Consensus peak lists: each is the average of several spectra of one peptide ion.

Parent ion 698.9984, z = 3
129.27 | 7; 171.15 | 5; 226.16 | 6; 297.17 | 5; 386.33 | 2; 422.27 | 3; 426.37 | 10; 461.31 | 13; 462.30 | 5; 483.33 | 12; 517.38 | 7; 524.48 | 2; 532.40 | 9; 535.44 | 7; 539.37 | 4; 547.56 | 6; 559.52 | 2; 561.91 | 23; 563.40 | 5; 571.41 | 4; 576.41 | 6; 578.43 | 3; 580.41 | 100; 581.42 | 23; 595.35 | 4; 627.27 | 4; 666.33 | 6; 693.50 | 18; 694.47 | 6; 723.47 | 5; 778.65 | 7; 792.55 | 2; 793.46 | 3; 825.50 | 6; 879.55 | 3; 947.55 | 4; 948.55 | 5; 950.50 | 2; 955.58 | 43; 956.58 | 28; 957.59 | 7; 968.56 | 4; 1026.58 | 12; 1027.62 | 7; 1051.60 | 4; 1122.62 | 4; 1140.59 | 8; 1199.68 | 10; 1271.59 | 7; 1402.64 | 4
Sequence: SHGNAAGAGSSATAMMLPGPPGR
Estimated probability: 0.99
PTMs: none | Formula: C85H139N29O29S2 | Bond coverage: 11 of 22 | Residues whose order the peaks leave open: S1-G7, S10-A12, P20-R23
Ions assigned: 426.37: y4, 483.33: y5, 535.44: b13++, 561.91: b14-H2O++, 563.40: y6-NH3, 580.41: y6, 581.42: y6 isotope, 595.35: b7, 666.33: b8, 693.50: y7, 694.47: y7 isotope, 723.47: b9, 793.46: b10-NH3, 950.50: b12-H2O, 955.58: y9, 956.58: y9 isotope, 968.56: b12, 1026.58: y10, 1027.62: y10 isotope, 1051.60: b13-H2O, 1122.62: b14-H2O, 1140.59: b14, 1271.59: b15, 1402.64: b16

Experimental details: Organism(s): Zea mays. Ions fragmented via HCD. Fragments were measured at unit resolution, so match them within 0.5 m/z.